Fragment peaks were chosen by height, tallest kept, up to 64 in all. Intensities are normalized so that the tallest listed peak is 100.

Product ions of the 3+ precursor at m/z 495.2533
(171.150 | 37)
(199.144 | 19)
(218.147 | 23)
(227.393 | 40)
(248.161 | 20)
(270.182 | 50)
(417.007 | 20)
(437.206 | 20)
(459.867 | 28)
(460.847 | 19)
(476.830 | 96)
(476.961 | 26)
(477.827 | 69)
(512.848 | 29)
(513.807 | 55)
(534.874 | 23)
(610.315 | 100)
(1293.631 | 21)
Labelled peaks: 248.161 y2 +TK; 610.315 y6; 199.144 b2 +VV; 270.182 b3 +A; 171.150 a2
Sequences that fit: {"VVALSTGDMGFSATK": "strong"}
Modified residues: none | Molecular formula: C64H106N16O22S | Precursor mass error: -0.5 ppm | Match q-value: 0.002 | From protein: Serine--tRNA ligase (serS, Q04M63) | Residues: 318-332 | Species: Streptococcus pneumoniae

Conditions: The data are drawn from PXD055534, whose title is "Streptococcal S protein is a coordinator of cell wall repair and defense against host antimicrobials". Taxon: Streptococcus pneumoniae D39. Conditions of this sample: strain: D39; material: cell lysate; medium: C+Y medium; time: exponential phase (OD600 0.2); extract: GFP-Trap pull-down. The proteins had been digested by trypsin. The measurements were made on Orbitrap Exploris 480.